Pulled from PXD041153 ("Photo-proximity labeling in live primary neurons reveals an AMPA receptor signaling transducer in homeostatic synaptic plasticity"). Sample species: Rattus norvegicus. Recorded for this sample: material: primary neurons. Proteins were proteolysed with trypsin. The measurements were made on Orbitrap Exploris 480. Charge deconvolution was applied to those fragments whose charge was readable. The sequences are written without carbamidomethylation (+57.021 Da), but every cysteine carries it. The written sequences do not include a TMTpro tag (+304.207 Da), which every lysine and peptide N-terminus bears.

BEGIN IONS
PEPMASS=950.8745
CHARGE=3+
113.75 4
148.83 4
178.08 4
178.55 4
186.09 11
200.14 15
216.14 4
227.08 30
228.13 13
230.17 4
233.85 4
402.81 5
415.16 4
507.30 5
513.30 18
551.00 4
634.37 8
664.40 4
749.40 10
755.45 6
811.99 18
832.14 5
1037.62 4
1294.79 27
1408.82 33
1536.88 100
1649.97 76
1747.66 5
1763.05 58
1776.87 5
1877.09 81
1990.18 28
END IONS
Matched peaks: 634.37 b3, 749.40 b4, 1294.79 b6, 1408.82 b7, 1536.88 b8, 1649.97 b9, 1763.05 b10, 1877.09 b11, 1990.18 b12, 186.09 internal NA, 200.14 internal LN-CO, 228.13 internal LN, 415.16 internal DNAN
Candidate sequences:
  TIDDLKNQILNLTTDNANIL (90%)
PTMs: only the fixed ones | Molecular formula: C112[13C]14H214N28[15N]4O41 | Precursor error: +0.7 ppm | Bond coverage: 9 of 19 | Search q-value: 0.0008 | Taxon: Homo sapiens | Precursor neutral mass: 2849.602 Da | Termini: one end was not made by the enzyme | Residues the ladder does not order: T1-D3, L5-K6, T13-L20